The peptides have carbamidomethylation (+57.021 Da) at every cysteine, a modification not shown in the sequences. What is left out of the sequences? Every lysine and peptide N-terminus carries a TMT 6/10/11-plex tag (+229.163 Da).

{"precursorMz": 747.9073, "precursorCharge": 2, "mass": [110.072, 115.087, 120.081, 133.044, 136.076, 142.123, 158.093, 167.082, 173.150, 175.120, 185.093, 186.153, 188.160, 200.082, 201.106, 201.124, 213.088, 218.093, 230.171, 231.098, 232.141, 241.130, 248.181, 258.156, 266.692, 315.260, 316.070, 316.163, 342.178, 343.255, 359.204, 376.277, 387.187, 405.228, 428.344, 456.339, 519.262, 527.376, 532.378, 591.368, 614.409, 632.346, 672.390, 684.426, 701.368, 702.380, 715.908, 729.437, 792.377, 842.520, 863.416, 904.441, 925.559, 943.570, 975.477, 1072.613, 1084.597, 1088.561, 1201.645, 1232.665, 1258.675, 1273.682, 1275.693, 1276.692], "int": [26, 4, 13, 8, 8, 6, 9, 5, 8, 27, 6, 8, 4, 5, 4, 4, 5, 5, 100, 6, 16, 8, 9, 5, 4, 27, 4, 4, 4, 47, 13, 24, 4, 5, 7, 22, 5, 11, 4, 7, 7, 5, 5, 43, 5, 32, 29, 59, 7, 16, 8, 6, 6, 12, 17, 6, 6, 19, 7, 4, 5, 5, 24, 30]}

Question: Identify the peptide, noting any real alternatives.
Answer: LIASN[+0.9840]ITETM[+15.9949]R
How sure: 99%

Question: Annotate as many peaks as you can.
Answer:
m/z 175.120: y1
m/z 343.255: b1
m/z 456.339: b2
m/z 527.376: b3
m/z 614.409: b4
m/z 729.437: b5
m/z 842.520: b6
m/z 943.570: b7
m/z 1072.613: b8
m/z 158.093: y1-NH3
m/z 258.156: y2-CH4SO
m/z 359.204: y3-CH4SO
m/z 702.380: y6-CH4SO
m/z 904.441: y8-CH4SO
m/z 975.477: y9-CH4SO
m/z 1088.561: y10-CH4SO
m/z 925.559: b7-H2O
m/z 315.260: a1
m/z 428.344: a2
m/z 715.908: precursor-CH4SO++
m/z 387.187: int IASN[+0.9840]
m/z 230.171: whole tag

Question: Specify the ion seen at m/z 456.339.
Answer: The peak at m/z 456.339 is b2: the first 2 residues (LI), charge 1+.

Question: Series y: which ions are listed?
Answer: y1.

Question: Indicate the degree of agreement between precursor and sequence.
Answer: Calculation gives m/z 747.9054, hence an error of +2.5 ppm.

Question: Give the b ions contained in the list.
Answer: b1, b2, b3, b4, b5, b6, b7 and b8.